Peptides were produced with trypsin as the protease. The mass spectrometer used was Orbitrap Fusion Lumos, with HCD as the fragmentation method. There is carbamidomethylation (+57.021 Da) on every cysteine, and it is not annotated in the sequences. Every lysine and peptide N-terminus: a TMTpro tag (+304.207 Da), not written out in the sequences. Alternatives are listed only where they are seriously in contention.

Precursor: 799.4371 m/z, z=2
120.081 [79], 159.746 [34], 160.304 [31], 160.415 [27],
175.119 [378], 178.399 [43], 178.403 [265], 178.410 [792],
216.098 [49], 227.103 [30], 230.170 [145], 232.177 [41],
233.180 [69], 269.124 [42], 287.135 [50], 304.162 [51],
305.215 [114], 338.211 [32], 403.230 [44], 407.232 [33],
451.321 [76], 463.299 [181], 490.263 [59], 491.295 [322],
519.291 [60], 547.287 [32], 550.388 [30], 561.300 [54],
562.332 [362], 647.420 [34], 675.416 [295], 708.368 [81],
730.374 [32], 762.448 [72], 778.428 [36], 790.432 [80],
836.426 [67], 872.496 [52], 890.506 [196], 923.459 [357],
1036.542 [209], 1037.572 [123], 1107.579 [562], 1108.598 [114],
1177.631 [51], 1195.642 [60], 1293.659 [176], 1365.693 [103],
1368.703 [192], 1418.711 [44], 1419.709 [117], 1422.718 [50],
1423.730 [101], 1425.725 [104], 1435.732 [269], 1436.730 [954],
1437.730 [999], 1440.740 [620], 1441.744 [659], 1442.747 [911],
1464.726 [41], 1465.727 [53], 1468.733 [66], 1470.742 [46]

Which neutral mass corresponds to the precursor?
Applying (m/z − 1.00728) × 2 yields 1596.860 Da.

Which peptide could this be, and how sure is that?
1. WAISQFASVER	high

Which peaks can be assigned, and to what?
120.081 immonium F, 175.119 y1, 287.135 y2-NH3, 304.162 y2, 305.215 cleaved tag, 403.230 y3, 463.299 a1, 490.263 y4, 491.295 b1, 561.300 y5, 562.332 b2, 647.420 a3, 675.416 b3, 708.368 y6, 762.448 b4, 790.432 p-H2O^2, 836.426 y7, 872.496 b5-H2O, 890.506 b5, 923.459 y8, 1036.542 y9, 1037.572 b6, 1107.579 y10, 1177.631 b8-H2O, 1195.642 b8

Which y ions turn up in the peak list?
y1, y2, y3, y4, y5, y6, y7, y8, y9 and y10.

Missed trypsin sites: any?
No missed cleavages.

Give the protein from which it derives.
Ubiquitin carboxyl-terminal hydrolase 1 (USP1, O94782), residues 487 to 497.

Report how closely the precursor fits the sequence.
By calculation the m/z is 799.4365, which means an error of +0.7 ppm.